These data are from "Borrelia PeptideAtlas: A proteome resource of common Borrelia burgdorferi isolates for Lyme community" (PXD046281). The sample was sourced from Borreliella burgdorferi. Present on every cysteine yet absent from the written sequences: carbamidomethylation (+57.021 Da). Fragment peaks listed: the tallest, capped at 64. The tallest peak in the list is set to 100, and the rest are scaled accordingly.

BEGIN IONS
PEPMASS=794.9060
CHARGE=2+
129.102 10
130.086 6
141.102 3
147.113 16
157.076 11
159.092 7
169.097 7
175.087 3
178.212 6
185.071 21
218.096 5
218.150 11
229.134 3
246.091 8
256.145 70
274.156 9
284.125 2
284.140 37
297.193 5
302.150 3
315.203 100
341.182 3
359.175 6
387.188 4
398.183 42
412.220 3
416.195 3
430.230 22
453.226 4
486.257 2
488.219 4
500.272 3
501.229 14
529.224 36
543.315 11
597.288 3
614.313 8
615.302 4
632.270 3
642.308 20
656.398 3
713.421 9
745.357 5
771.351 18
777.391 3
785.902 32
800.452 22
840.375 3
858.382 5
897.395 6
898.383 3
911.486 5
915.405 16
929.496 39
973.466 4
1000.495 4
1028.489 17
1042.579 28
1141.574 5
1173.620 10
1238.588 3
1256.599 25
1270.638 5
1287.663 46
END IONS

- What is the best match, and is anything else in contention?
  1) W[Oxidation]VNMIESGIIDPAK 99%

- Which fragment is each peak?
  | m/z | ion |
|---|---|
| 129.102 | y1-H2O |
| 130.086 | y1-NH3 |
| 141.102 | PA-CO internal |
| 147.113 | y1 |
| 159.092 | imm(W) |
| 169.097 | PA internal |
| 175.087 | a1 |
| 218.096 | NM-CO internal |
| 218.150 | y2 |
| 246.091 | NM internal |
| 274.156 | a2 |
| 284.125 | DPA internal |
| 284.140 | b2-H2O |
| 297.193 | y3-H2O |
| 302.150 | b2 |
| 315.203 | y3 |
| 359.175 | NMI internal |
| 387.188 | IESG internal |
| 398.183 | b3-H2O |
| 412.220 | y4-H2O |
| 416.195 | b3 |
| 430.230 | y4 |
| 488.219 | NMIE internal |
| 529.224 | b4-H2O |
| 543.315 | y5 |
| 642.308 | b5-H2O |
| 656.398 | y6 |
| 713.421 | y7 |
| 771.351 | b6-H2O |
| 785.902 | p-H2O++ |
| 800.452 | y8 |
| 858.382 | b7-H2O |
| 911.486 | y9-H2O |
| 915.405 | b8-H2O |
| 929.496 | y9 |
| 1028.489 | b9-H2O |
| 1042.579 | y10 |
| 1141.574 | b10-H2O |
| 1173.620 | y11 |
| 1256.599 | b11-H2O |
| 1270.638 | y12-NH3 |
| 1287.663 | y12 |

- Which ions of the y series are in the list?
  y1, y2, y3, y4, y5, y6, y7, y8, y9, y10, y11 and y12.

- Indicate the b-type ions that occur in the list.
  b2 and b3.

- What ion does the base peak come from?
  m/z 315.203 is y3: the last 3 residues (PAK), charge 1+.